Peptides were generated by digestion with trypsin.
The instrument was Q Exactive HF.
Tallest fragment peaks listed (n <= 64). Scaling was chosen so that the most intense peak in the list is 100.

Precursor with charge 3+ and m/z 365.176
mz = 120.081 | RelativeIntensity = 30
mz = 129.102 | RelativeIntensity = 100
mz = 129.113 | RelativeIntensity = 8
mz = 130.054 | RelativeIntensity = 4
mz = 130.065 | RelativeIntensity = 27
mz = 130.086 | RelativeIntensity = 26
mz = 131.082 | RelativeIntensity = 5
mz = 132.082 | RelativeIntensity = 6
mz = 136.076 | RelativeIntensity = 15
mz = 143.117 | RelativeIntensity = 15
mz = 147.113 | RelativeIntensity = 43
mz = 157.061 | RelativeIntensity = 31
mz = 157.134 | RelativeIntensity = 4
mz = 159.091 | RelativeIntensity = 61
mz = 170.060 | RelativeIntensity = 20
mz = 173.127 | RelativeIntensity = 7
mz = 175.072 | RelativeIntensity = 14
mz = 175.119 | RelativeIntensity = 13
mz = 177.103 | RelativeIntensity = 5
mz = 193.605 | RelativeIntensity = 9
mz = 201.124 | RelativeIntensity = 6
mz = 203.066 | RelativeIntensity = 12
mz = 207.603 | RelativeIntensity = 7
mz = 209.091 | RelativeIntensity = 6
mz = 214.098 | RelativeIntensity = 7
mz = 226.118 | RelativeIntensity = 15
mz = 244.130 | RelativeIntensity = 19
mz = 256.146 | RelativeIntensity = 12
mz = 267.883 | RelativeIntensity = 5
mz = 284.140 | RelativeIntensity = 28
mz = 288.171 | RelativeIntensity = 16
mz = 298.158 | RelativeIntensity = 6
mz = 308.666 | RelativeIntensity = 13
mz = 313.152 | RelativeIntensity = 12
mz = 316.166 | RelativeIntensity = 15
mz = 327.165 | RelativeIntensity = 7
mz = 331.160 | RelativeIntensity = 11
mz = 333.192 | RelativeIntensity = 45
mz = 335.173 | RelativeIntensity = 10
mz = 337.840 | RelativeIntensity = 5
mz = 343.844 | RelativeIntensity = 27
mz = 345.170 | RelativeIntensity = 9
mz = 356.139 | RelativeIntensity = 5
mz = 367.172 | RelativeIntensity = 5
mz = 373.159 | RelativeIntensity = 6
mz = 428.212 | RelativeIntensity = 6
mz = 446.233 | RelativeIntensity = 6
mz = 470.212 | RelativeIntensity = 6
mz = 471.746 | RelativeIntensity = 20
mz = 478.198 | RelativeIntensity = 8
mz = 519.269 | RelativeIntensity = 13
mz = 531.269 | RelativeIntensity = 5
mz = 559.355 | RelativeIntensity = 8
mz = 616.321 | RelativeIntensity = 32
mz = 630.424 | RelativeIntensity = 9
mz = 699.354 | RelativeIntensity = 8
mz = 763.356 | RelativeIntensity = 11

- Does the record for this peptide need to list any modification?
  The answer is yes: oxidation on M4.

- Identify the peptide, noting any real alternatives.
  SDKM[Oxidation]PWWK
Confidence: 99%

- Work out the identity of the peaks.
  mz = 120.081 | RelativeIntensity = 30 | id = unassigned
mz = 129.102 | RelativeIntensity = 100 | id = y1-H2O
mz = 129.113 | RelativeIntensity = 8 | id = unassigned
mz = 130.054 | RelativeIntensity = 4 | id = unassigned
mz = 130.065 | RelativeIntensity = 27 | id = unassigned
mz = 130.086 | RelativeIntensity = 26 | id = y1-NH3
mz = 131.082 | RelativeIntensity = 5 | id = unassigned
mz = 132.082 | RelativeIntensity = 6 | id = unassigned
mz = 136.076 | RelativeIntensity = 15 | id = unassigned
mz = 143.117 | RelativeIntensity = 15 | id = unassigned
mz = 147.113 | RelativeIntensity = 43 | id = y1
mz = 157.061 | RelativeIntensity = 31 | id = unassigned
mz = 157.134 | RelativeIntensity = 4 | id = unassigned
mz = 159.091 | RelativeIntensity = 61 | id = imm(W)
mz = 170.060 | RelativeIntensity = 20 | id = unassigned
mz = 173.127 | RelativeIntensity = 7 | id = unassigned
mz = 175.072 | RelativeIntensity = 14 | id = a2
mz = 175.119 | RelativeIntensity = 13 | id = unassigned
mz = 177.103 | RelativeIntensity = 5 | id = unassigned
mz = 193.605 | RelativeIntensity = 9 | id = unassigned
mz = 201.124 | RelativeIntensity = 6 | id = unassigned
mz = 203.066 | RelativeIntensity = 12 | id = b2
mz = 207.603 | RelativeIntensity = 7 | id = unassigned
mz = 209.091 | RelativeIntensity = 6 | id = unassigned
mz = 214.098 | RelativeIntensity = 7 | id = unassigned
mz = 226.118 | RelativeIntensity = 15 | id = unassigned
mz = 244.130 | RelativeIntensity = 19 | id = unassigned
mz = 256.146 | RelativeIntensity = 12 | id = unassigned
mz = 267.883 | RelativeIntensity = 5 | id = unassigned
mz = 284.140 | RelativeIntensity = 28 | id = unassigned
mz = 288.171 | RelativeIntensity = 16 | id = unassigned
mz = 298.158 | RelativeIntensity = 6 | id = unassigned
mz = 308.666 | RelativeIntensity = 13 | id = y4++
mz = 313.152 | RelativeIntensity = 12 | id = b3-H2O
mz = 316.166 | RelativeIntensity = 15 | id = y2-NH3
mz = 327.165 | RelativeIntensity = 7 | id = unassigned
mz = 331.160 | RelativeIntensity = 11 | id = b3
mz = 333.192 | RelativeIntensity = 45 | id = y2
mz = 335.173 | RelativeIntensity = 10 | id = unassigned
mz = 337.840 | RelativeIntensity = 5 | id = unassigned
mz = 343.844 | RelativeIntensity = 27 | id = precursor-CH4SO+++
mz = 345.170 | RelativeIntensity = 9 | id = unassigned
mz = 356.139 | RelativeIntensity = 5 | id = unassigned
mz = 367.172 | RelativeIntensity = 5 | id = unassigned
mz = 373.159 | RelativeIntensity = 6 | id = unassigned
mz = 428.212 | RelativeIntensity = 6 | id = unassigned
mz = 446.233 | RelativeIntensity = 6 | id = y6++
mz = 470.212 | RelativeIntensity = 6 | id = unassigned
mz = 471.746 | RelativeIntensity = 20 | id = unassigned
mz = 478.198 | RelativeIntensity = 8 | id = b4
mz = 519.269 | RelativeIntensity = 13 | id = y3
mz = 531.269 | RelativeIntensity = 5 | id = unassigned
mz = 559.355 | RelativeIntensity = 8 | id = unassigned
mz = 616.321 | RelativeIntensity = 32 | id = y4
mz = 630.424 | RelativeIntensity = 9 | id = unassigned
mz = 699.354 | RelativeIntensity = 8 | id = unassigned
mz = 763.356 | RelativeIntensity = 11 | id = y5

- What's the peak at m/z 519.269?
  m/z 519.269 represents y3, namely the last 3 residues (WWK), charge 1+.

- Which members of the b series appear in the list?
  b2, b3 and b4.

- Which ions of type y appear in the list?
  y1, y2, y3, y4, y5 and y6.